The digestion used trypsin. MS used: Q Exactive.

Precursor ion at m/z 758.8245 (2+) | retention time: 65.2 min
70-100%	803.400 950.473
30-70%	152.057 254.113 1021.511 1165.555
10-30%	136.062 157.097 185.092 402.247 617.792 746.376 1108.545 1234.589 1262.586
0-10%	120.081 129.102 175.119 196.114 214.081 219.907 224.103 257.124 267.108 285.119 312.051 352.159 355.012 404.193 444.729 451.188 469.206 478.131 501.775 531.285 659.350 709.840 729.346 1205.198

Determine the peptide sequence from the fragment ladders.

Precursor m/z 758.8245, charge 2+, neutral mass 1515.634 Da.

Stepping through the y ions from the C-terminus, beginning from water plus a proton (19.018):
y1 175.119: +156.101 = R
y3 402.247: +227.128 = possibly A + R, or L/I + N, or Q + V (order not shown)
y4 531.285: +129.038 = E
y5 659.350: +128.065 = Q
y6 746.376: +87.026 = S
y7 803.400: +57.024 = G
y8 950.473: +147.073 = F
y9 1021.511: +71.038 = A
y10 1108.545: +87.034 = S
y11 1165.555: +57.010 = G
How far from the last y ion to MH+? 351.09 = a gap that this step does not resolve

Sequence with mass gaps: <gap 351.09>GSAFGSQE<gap 227.128>R.

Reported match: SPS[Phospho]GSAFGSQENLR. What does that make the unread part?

Gap 351.09 -> SPS[Phospho] (351.083)
Gap 227.128 -> NL (227.127)
The whole peptide comes to 1515.636 Da, against 1515.634 measured.

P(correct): 99%
Labelled peaks:
y1: 175.119
y3: 402.247
y4: 531.285
y5: 659.350
y6: 746.376
y7: 803.400
y8: 950.473
y9: 1021.511
y10: 1108.545
y11: 1165.555
b2: 185.092
y6-NH3: 729.346
y12-H3PO4: 1234.589
y12-H3PO4 2+: 617.792
b3-H3PO4: 254.113
b5-H2O: 478.131
b6-H3PO4: 469.206
a2: 157.097
precursor-H3PO4 2+: 709.840
imm(F): 120.081